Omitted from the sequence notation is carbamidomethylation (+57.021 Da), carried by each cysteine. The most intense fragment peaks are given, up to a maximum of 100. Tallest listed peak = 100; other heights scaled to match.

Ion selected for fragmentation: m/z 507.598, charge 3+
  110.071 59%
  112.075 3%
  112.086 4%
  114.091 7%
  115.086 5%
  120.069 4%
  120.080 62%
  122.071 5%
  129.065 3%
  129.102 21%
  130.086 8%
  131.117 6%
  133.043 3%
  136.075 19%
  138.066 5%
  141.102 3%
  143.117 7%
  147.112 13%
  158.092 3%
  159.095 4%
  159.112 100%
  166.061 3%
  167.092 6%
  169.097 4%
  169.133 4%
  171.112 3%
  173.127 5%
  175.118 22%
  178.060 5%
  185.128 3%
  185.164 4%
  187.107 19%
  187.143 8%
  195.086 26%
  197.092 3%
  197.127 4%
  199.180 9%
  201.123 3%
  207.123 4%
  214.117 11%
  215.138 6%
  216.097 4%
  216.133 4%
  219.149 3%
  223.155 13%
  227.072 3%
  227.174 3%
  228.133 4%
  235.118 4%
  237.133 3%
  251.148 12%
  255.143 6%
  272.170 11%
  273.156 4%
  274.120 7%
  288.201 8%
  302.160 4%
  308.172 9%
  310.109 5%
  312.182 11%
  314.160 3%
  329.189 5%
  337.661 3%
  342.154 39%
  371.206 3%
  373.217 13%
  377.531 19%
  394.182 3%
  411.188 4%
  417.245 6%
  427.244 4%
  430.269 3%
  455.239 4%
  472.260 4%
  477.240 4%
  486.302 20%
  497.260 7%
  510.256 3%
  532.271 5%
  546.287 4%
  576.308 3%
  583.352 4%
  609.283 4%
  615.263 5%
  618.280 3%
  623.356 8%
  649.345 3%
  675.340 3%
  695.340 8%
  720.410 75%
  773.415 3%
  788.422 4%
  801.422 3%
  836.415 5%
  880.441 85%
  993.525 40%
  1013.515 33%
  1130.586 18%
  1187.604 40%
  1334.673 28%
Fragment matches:
- 175.12: y1+ +R
- 272.17: y2+ +P
- 373.22: y3+ +T
- 486.30: y4+ +L
- 623.36: y5+ +H
- 312.18: y5++
- 720.41: y6+ +P
- 880.44: y7+ +C
- 993.53: y8+ +I
- 497.26: y8++
- 1130.59: y9+ +H
- 1187.60: y10+ +G
- 1334.67: y11+ +F
- 187.11: b2+ +SV
- 158.09: y1-NH3+
- 255.14: y2-NH3+
- 169.10: b2-H2O+
- 159.11: a2+
- 167.09: int. GH-CO
- 187.14: int. LT-CO
- 195.09: int. GH
- 197.13: int. LT-H2O
- 207.12: int. PH-CO
- 215.14: int. LT
- 223.16: int. HI-CO
- 235.12: int. PH
- 251.15: int. HI
- 274.12: int. IC
- 308.17: int. GHI
- 342.15: int. FGH
- 455.24: int. FGHI
- 110.07: immonium H
- 112.09: immonium R-NH3
- 120.08: immonium F
- 133.04: immonium C(cam)
Plausible peptides:
1. SVFGHICPHLTPR: confident
Modified residues: only the fixed ones | Elemental formula: C68H105N21O17S | Matched intensity: 68% | Bonds covered: 11 of 12 | Species: Mus musculus | Measured neutral mass: 1519.772 Da

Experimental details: The material is from Mus musculus. Sample details: strain: Hepa 1-6 syngeneic tumor; material: tumor tissue, formalin-fixed paraffin-embedded. Proteins were subjected to digestion with trypsin. Mass spectrometer: Orbitrap Exploris 480.